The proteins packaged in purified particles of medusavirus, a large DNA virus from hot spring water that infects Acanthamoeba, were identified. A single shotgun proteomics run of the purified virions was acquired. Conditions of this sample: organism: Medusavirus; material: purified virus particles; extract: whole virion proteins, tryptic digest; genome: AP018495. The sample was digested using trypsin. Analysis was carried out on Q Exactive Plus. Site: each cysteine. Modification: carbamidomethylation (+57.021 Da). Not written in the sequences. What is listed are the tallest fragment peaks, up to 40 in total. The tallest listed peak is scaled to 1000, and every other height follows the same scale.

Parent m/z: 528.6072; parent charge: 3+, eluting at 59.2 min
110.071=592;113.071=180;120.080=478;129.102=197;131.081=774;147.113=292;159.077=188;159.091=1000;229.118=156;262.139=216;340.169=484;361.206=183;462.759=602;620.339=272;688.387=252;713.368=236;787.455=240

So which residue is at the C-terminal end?
K (lysine).

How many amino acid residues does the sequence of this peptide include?
Residues: 14.

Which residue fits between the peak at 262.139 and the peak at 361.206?
The spacing comes out at 99.067. That corresponds to valine (V), residue mass 99.068.

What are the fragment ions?
110.071: imm(H), 129.102: y1-H2O+, 131.081: a2+, 147.113: y1+, 159.077: b2+, 159.091: imm(W), 229.118: VE internal, 262.139: y2+, 361.206: y3+, 462.759: y8++, 620.339: y11++, 688.387: y6+, 713.368: y12++, 787.455: y7+

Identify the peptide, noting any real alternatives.
GTWDSIHVVEVVDK
Probability correct: 0.99

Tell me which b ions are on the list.
b2.

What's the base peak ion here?
The peak at m/z 159.091 belongs to imm(W), i.e. the immonium ion of tryptophan.